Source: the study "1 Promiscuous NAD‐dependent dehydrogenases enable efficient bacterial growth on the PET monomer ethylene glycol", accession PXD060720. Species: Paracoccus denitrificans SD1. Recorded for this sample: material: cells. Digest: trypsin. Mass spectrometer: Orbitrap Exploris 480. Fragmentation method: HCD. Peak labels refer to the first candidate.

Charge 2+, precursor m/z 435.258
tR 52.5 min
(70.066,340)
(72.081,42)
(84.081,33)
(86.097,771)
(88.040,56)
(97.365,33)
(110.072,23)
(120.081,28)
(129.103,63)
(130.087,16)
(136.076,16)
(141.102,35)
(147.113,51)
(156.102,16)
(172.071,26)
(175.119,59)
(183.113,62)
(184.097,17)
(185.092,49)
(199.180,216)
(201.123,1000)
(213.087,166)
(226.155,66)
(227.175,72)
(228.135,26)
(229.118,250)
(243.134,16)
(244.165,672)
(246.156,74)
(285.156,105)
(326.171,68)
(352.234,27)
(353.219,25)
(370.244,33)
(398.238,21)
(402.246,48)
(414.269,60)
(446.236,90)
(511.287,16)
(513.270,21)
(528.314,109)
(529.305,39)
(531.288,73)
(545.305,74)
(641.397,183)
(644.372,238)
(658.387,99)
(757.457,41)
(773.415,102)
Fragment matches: 147.113 y1, 244.165 y2, 414.269 y4, 528.314 y5, 641.397 y6, 229.118 b2, 513.270 b5, 129.103 y1-H2O, 130.087 y1-NH3, 226.155 y2-H2O, 511.287 y5-NH3, 88.040 a1, 201.123 a2, 172.071 internal NG, 228.135 internal LN, 285.156 internal LNG, 398.238 internal LLNG, 70.066 imm. P, 84.081 imm. K-NH3, 86.097 imm. L/I
Hits: {"DLLNGIPK": 0.99}
Mods: none | Calculated monoisotopic mass: 868.5018 Da | Backbone bonds with an ion: 6 of 7 | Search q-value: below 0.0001 | Source protein: Cell shape-determining protein MreB (mreB, A1B9A4) | Taxon: Paracoccus denitrificans | Measured neutral mass: 868.501 Da | Order not shown by the fragments: D1-L2
Likely co-fragmented peptide: LLLEINR, charge 2, m/z 435.77; its peaks: 175.119 y1, 227.175 b2, 402.246 y3, 531.288 y4, 644.372 y5, 757.457 y6